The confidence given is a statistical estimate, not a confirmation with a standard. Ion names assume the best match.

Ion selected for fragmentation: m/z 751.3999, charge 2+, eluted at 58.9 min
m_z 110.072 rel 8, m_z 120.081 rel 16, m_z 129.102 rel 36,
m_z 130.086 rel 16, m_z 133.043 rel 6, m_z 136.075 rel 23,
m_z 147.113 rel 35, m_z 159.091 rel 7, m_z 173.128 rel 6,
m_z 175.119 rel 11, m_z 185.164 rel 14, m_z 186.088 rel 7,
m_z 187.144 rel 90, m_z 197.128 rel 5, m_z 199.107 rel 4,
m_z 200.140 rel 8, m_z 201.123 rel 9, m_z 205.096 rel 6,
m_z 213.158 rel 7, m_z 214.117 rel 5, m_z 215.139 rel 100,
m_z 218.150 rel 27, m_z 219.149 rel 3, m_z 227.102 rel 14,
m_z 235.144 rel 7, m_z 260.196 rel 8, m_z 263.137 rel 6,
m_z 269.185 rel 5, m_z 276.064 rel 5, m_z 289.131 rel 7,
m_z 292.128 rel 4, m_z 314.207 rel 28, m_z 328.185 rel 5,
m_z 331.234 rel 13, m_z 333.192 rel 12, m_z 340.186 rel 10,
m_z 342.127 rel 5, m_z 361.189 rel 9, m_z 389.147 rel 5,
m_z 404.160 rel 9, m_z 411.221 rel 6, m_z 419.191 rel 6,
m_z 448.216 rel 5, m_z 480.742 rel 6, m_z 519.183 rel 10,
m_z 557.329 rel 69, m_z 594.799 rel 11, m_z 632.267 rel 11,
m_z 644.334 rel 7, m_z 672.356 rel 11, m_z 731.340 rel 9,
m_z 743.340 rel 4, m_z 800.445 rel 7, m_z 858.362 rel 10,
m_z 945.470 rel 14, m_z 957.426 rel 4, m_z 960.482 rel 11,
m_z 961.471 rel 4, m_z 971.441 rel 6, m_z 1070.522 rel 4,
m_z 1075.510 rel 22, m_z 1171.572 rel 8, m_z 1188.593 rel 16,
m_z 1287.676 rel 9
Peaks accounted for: 147.11: y1 +K, 218.15: y2 +A, 331.23: y3 +I, 557.33: y5 +PE, 672.36: y6 +D, 800.45: y7 +K, 960.48: y8 +C[Carbamidomethyl], 480.74: y8(2+), 1075.51: y9 +D, 1188.59: y10 +L, 594.80: y10(2+), 644.33: y11(2+) +V, 215.14: b2 +TL, 314.21: b3 +V, 945.47: b8, 1171.57: b10 +PE, 129.10: y1-18, 130.09: y1-17, 200.14: y2-18, 201.12: y2-17, 197.13: b2-18, 187.14: a2, 185.16: LV-28 internal, 199.11: PE-28 internal, 213.16: LV internal, 227.10: PE internal, 276.06: DC[Carbamidomethyl] internal, 289.13: C[Carbamidomethyl]K internal, 328.19: VLD internal, 340.19: PEI internal, 342.13: DPE internal, 389.15: LDC[Carbamidomethyl] internal, 404.16: DC[Carbamidomethyl]K internal, 411.22: PEIA internal, 519.18: DC[Carbamidomethyl]KD internal, 133.04: immonium C(cam)
Candidates:
1. TLVLDC[Carbamidomethyl]KDPEIAK: secure
Elemental formula: C65H112N16O22S | Calculated monoisotopic mass: 1500.7858 Da | Matched intensity: 76% | Bonds covered: 10 of 12 | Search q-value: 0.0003 | Residues the ladder does not order: T1-L2, P9-E10

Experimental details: Experimental condition: organism: human gut metagenome; material: feces. Cleaved with trypsin. MS instrument: Q Exactive HF.